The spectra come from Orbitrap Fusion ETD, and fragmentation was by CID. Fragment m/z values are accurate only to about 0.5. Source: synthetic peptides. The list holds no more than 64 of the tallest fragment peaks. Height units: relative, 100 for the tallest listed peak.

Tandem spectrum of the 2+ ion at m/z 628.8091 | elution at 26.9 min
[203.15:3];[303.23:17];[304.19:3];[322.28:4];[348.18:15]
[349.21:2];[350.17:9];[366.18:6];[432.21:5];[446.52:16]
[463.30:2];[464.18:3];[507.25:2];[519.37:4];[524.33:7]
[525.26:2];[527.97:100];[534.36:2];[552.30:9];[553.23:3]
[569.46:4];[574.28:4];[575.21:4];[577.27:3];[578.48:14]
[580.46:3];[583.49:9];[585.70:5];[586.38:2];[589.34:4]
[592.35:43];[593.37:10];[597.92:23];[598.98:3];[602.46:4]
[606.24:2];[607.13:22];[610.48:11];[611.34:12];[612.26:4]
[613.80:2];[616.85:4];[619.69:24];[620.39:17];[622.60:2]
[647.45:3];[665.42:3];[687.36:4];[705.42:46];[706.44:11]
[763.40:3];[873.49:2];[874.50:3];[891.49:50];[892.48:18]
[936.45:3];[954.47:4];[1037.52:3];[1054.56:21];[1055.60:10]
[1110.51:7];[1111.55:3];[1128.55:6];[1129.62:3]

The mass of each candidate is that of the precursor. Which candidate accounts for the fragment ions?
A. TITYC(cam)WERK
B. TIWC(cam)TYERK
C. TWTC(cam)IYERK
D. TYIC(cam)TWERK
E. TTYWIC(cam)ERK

(E)
The number of matched b and y ions is 5 for A, 5 for B, 5 for C, 5 for D and 15 for E.

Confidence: 99%
What each peak is: 203.15 (b2), 303.23 (y2), 348.18 (b3-H2O), 366.18 (b3), 432.21 (y3), 446.52 (y6++), 524.33 (a4), 527.97 (y7++), 534.36 (b4-H2O), 552.30 (b4), 553.23 (b4 M+1), 574.28 (y4-H2O), 575.21 (y4-NH3), 578.48 (y8++), 592.35 (y4), 593.37 (y4 M+1), 619.69 (parent-H2O++), 647.45 (b5-H2O), 665.42 (b5), 687.36 (y5-H2O), 705.42 (y5), 706.44 (y5 M+1), 873.49 (y6-H2O), 874.50 (y6-NH3), 891.49 (y6), 892.48 (y6 M+1), 936.45 (b7-H2O), 954.47 (b7), 1037.52 (y7-NH3), 1054.56 (y7), 1055.60 (y7 M+1), 1110.51 (b8), 1111.55 (b8 M+1)